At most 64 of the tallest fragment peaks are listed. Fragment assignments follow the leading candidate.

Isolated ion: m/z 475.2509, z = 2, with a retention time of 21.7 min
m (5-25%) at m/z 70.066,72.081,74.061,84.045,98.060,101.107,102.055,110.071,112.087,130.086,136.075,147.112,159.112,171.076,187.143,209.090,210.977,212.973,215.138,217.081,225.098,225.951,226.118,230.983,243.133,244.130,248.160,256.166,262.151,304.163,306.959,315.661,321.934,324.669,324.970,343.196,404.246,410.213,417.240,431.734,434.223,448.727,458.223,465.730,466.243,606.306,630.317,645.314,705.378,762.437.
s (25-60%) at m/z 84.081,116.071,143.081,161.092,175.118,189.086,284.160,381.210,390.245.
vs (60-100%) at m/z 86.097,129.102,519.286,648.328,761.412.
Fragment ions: 175.118 (y1) | 390.245 (y3) | 519.286 (y4) | 648.328 (y5) | 324.669 (y5++) | 761.412 (y6) | 381.210 (y6++) | 431.734 (y7++) | 189.086 (b2) | 630.317 (y5-H2O) | 315.661 (y5-H2O++) | 171.076 (b2-H2O) | 284.160 (b3-H2O) | 161.092 (a2) | 466.243 (parent-H2O++) | 187.143 (int. TL-CO) | 215.138 (int. TL) | 217.081 (int. ES) | 243.133 (int. LE) | 74.061 (imm. T) | 84.045 (imm. E-H2O) | 84.081 (imm. K-NH3) | 86.097 (imm. L/I) | 101.107 (imm. K) | 102.055 (imm. E) | 112.087 (imm. R-NH3)
Assignment: STLEESKR
Match confidence: almost certain
Mods: none; Cleavages seen: 6 of 7; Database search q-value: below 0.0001; From protein: A-kinase anchoring protein 5 (AKAP5, A0A1D5QW76); Location: 327-334; Taxon: Macaca mulatta; Residues the ladder does not order: S6-K7

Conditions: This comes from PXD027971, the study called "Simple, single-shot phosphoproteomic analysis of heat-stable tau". The study covers Macaca mulatta and Rattus norvegicus. Sample conditions: material: dorsolateral prefrontal cortex; time: 25.3 years of age; age group: aged; extract: heat-stable fraction, total lysate (unenriched). enzyme=trypsin. The instrument in this experiment was Q Exactive.